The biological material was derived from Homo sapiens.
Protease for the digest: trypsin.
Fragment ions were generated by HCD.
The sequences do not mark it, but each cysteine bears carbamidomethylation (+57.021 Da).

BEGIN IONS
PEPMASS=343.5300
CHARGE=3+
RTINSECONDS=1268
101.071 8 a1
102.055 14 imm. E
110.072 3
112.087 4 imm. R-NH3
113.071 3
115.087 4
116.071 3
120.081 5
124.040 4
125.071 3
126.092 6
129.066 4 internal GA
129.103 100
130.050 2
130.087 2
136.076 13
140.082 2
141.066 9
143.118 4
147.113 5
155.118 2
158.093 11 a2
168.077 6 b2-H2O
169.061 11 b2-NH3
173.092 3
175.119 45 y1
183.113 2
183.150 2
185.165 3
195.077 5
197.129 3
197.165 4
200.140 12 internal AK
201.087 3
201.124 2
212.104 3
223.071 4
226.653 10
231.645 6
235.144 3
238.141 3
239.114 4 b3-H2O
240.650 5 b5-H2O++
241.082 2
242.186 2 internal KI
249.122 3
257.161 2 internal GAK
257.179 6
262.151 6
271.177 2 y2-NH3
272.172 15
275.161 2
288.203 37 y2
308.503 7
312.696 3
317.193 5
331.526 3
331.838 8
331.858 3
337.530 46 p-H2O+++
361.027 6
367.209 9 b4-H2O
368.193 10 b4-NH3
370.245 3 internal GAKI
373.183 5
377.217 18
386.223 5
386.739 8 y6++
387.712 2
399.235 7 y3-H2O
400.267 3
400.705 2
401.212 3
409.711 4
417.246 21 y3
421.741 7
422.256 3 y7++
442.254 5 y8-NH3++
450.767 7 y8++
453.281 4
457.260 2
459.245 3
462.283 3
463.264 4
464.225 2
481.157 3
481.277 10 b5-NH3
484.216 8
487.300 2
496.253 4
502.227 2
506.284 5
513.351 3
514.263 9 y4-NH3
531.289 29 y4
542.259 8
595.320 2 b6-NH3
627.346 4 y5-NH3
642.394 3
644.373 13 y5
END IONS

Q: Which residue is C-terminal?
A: Residue: arginine (R).

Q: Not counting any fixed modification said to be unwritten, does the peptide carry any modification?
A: No, there is none to report.

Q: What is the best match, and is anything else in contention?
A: QGAKINEIR [0.90]

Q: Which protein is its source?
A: Poly(rC)-binding protein 2 (PCBP2, Q15366), residues 306 to 314.

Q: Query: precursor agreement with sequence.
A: Since the calculated m/z is 343.5331, the error works out to -9.0 ppm.